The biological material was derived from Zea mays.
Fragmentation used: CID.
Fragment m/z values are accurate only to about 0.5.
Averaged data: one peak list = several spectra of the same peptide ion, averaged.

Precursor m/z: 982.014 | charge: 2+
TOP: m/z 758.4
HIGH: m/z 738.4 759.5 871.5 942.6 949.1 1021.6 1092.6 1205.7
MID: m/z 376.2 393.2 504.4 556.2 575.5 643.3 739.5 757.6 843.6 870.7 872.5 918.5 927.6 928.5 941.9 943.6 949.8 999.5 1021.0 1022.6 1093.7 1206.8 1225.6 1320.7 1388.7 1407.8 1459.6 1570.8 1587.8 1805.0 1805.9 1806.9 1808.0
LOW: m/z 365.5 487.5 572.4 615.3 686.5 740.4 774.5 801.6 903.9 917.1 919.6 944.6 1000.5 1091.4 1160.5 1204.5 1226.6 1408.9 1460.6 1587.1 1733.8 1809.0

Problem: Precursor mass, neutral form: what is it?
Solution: By the relation M = (m/z − 1.00728) × 2, M is 1962.013 Da.

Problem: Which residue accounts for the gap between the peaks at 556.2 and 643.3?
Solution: Gap 87.1: serine (S), residue mass 87.0.

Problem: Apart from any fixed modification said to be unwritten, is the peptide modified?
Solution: Yes, it has a TMT 6/10/11-plex tag on the N-terminus and a TMT 6/10/11-plex tag on K13.

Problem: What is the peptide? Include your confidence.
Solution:
1) [TMT6plex]-YYSDIAGPEYAQK[TMT6plex] 0.99

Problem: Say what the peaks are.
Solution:
y1 376.2
y2 504.4
y3 575.5
y4 738.4
y7 1021.6
y8 1092.6
y9 1205.7
y10 1320.7
y11 1407.8
b1 393.2
b2 556.2
b3 643.3
b4 758.4
b5 871.5
b6 942.6
b7 999.5
b9 1225.6
b10 1388.7
b11 1459.6
b12 1587.8
y2-NH3 487.5
a3 615.3
y4+i 739.5
b4+i 759.5
b5+i 872.5
b6+i 943.6
b7+i 1000.5
y7+i 1022.6
y8+i 1093.7
y9+i 1206.8
b9+i 1226.6
y11+i 1408.9
b11+i 1460.6

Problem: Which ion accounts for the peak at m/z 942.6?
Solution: The peak at m/z 942.6 belongs to b6, i.e. the first 6 residues (YYSDIA), charge 1+.

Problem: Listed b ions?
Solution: b1, b2, b3, b4, b5, b6, b7, b9, b10, b11 and b12.